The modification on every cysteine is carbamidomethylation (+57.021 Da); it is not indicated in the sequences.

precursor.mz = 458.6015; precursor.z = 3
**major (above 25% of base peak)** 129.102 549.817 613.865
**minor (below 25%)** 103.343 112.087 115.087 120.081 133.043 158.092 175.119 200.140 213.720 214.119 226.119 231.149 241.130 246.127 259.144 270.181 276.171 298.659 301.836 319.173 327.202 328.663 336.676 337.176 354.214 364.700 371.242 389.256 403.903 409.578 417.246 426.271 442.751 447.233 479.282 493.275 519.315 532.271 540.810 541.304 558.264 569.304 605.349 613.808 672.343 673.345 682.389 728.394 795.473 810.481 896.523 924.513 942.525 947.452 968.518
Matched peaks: 175.119: y1, 417.246: y3, 532.271: y4, 728.394: y6, 364.700: y6++, 442.751: y7++, 493.275: y8++, 549.817: y9++, 613.865: y10++, 409.578: y10+++, 276.171: b2, 389.256: b3, 479.282: b8++, 158.092: y1-NH3, 968.518: y8-NH3, 540.810: y9-H2O++, 541.304: y9-NH3++, 605.349: y10-NH3++, 259.144: b2-NH3, 371.242: b3-H2O, 112.087: immonium R-NH3, 120.081: immonium F
Candidate sequences: {"FKLTRPVDLER": 0.99}
Mods: none
Chemical formula: C62H104N18O17
Theoretical neutral mass: 1372.7827 Da
Error: -0.0 ppm
Share of listed intensity explained: 65%
Source protein: Uncharacterized protein (AWC38_SpisGene18493, A0A2B4RHV6)
Residues: 21-31
Observed mass: 1372.783 Da
Cleavage: one end was not made by the enzyme
Order not shown by the fragments: P6-V7, L9-E10

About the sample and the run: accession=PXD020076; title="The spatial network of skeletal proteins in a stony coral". organism=Stylophora pistillata. Digestion of the proteins employed trypsin. The data come from Q Exactive HF.